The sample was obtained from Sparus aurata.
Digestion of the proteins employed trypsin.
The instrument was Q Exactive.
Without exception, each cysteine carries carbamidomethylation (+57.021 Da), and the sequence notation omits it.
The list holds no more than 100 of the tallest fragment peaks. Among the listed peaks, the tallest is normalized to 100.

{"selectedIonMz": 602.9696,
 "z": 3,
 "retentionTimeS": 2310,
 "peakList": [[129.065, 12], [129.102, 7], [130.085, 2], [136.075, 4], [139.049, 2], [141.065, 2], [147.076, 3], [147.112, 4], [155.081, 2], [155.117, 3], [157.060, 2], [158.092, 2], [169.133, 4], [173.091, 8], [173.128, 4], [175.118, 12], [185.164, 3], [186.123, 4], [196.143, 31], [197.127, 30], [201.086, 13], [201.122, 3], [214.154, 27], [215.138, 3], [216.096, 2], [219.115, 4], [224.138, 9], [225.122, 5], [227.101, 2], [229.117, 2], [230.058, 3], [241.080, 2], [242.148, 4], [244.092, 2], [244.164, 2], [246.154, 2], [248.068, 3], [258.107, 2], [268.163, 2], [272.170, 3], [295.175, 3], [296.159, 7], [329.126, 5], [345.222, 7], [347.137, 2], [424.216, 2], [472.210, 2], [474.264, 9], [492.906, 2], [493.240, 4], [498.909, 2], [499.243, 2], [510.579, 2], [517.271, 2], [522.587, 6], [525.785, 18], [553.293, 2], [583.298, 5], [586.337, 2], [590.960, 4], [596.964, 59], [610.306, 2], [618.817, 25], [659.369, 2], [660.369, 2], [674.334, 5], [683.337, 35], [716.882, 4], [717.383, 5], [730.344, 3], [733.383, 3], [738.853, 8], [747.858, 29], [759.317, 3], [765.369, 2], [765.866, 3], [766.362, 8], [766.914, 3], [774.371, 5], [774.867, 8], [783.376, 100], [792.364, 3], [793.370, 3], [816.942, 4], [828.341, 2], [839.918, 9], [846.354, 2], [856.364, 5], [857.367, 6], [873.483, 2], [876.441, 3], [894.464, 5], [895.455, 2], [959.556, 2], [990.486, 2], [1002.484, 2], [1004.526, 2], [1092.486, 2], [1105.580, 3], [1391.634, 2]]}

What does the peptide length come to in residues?
15 residues.

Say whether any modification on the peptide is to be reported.
No modifications to list.

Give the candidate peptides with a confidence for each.
  QIAEEADRKYEEVAR (confident)

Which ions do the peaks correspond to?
{"y13 2+": 783.38, "p-H2O 3+": 596.96, "y11 2+": 683.34, "y12 2+": 747.86, "a2": 214.15, "y10 2+": 618.82, "y8 2+": 525.79, "internal-AE": 201.09, "y1": 175.12, "b2-H2O": 224.14, "y4": 474.26, "y14 2+": 839.92, "y12-H2O 2+": 738.85, "internal-AE-CO": 173.09, "y6": 766.36, "y13-NH3 2+": 774.87, "b3-NH3": 296.16, "y3": 345.22, "y13 3+": 522.59, "y13-H2O 2+": 774.37, "y11-H2O 2+": 674.33, "y9 2+": 583.30, "b2-NH3": 225.12, "y7": 894.46, "imm(Y)": 136.08, "b2": 242.15, "internal-EV-CO": 201.12, "b3-H2O": 295.18, "y1-NH3": 158.09, "y10-NH3 2+": 610.31, "y12 3+ isotope": 499.24, "b4-H2O": 424.22, "internal-EV": 229.12, "y8-NH3 2+": 517.27, "internal-EADR": 472.21, "y2": 246.15, "y12 3+": 498.91}